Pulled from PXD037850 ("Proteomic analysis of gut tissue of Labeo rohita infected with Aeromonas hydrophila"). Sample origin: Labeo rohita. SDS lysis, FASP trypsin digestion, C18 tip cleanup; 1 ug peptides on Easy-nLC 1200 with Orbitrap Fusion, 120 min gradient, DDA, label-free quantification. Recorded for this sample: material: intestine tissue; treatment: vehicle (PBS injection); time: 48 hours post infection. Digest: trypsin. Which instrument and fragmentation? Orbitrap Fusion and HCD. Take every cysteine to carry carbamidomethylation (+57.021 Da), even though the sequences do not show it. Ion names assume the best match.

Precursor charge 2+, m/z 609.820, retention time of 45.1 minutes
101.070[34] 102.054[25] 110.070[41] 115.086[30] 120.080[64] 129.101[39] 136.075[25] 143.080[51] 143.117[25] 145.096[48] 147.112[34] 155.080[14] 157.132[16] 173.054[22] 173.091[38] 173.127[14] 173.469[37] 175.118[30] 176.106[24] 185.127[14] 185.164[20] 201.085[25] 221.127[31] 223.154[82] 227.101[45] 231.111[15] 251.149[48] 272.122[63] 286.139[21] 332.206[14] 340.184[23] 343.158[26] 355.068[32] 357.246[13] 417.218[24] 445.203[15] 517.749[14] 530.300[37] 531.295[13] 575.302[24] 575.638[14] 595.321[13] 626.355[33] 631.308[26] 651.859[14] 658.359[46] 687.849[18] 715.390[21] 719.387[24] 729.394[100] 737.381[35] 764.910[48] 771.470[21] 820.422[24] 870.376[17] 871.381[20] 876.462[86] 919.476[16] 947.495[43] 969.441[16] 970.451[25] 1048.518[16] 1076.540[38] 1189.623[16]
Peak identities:
- 175.118: y1
- 417.218: y3
- 530.300: y4
- 658.359: y5
- 729.394: y6
- 876.462: y7
- 947.495: y8
- 1076.540: y9
- 143.080: b2
- 272.122: b3
- 343.158: b4
- 115.086: a2
- 101.070: immonium Q
- 102.054: immonium E
- 120.080: immonium F
Candidates:
  AAEAFAQLNQR - 90%
Cleavages seen: 8 of 10
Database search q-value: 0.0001
Precursor neutral mass: 1217.625 Da